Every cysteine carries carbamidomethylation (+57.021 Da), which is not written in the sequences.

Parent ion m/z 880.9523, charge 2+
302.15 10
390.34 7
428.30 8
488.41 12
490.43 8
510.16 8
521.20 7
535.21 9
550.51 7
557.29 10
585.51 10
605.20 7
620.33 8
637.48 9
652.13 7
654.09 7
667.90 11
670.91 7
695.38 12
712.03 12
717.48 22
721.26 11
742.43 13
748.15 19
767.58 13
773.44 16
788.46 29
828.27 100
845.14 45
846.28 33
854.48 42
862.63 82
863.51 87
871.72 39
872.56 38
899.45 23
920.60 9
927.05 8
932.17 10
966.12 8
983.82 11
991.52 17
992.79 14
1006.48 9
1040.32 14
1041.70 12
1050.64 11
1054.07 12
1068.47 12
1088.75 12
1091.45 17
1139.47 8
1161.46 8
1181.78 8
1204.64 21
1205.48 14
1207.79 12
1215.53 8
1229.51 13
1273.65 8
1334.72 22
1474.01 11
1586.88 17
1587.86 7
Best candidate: RVGS(+27.99)ENVECTISILR (about even); (+27.99)-RVGSENVECTISILR (less likely)
Measured neutral mass: 1759.890 Da
Peaks accounted for (first sequence): 428.30 = b4, 488.41 = y4, 521.20 = b9-H2O++, 557.29 = b5, 637.48 = b11++, 742.43 = a7, 862.63 = y7, 871.72 = p-H2O++, 899.45 = b8, 991.52 = y8, 1204.64 = y10, 1205.48 = y10 iso1, 1273.65 = b11, 1586.88 = b14

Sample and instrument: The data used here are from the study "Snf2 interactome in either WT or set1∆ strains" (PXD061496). The sample comes from Saccharomyces cerevisiae. The enzyme used for digestion was trypsin. These spectra were measured on Orbitrap Fusion. MS2 resolution: low (0.5 m/z tolerance).